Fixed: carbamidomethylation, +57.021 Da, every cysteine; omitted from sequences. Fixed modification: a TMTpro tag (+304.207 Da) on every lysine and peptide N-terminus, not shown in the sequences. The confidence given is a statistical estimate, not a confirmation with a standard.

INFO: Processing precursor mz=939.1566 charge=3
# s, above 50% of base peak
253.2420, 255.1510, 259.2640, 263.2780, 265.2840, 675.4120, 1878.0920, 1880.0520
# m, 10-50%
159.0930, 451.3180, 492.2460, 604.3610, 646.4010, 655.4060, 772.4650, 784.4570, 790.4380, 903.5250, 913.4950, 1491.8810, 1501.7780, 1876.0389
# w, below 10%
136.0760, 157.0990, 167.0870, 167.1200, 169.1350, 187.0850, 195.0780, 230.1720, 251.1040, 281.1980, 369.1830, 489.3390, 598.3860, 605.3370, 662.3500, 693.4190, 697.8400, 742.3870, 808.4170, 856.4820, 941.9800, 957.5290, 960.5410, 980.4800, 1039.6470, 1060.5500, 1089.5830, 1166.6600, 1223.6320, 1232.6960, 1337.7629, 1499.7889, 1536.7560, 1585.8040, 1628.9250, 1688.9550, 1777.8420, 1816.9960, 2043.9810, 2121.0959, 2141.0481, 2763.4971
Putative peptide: IAWPPPAELGSSGSTM[Oxidation]EEGFK (prob. 99%)
PTMs: oxidation on M16 | Formula: C114[13C]14H197N25[15N]4O39S | Precursor error: +3.0 ppm | Matched intensity: 17% | Bonds covered: 10 of 20 | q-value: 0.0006 | Taxon: Cricetulus griseus | Residues the ladder does not order: I1-A2, P5-E8, L9-T15
Assigned peaks:
  159.0930 Imm-W
  451.3180 y1
  489.3390 b2
  598.3860 y2
  655.4060 y3
  675.4120 b3
  772.4650 b4
  784.4570 y4
  913.4950 y5
  1060.5500 y6
  1166.6600 b8
  1585.8040 y13-CH4SO
  2043.9810 y17
  2141.0481 y18

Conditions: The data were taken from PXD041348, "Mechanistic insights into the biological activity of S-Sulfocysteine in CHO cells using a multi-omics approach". The material is from Cricetulus griseus. Conditions of this sample: run type: fraction series; strain: CHO-K1 GS; material: cells; extract: tryptic peptides, high pH reversed-phase fraction; fraction: fraction 3. Cleaved with trypsin. Mass spectrometer used: timsTOF Pro.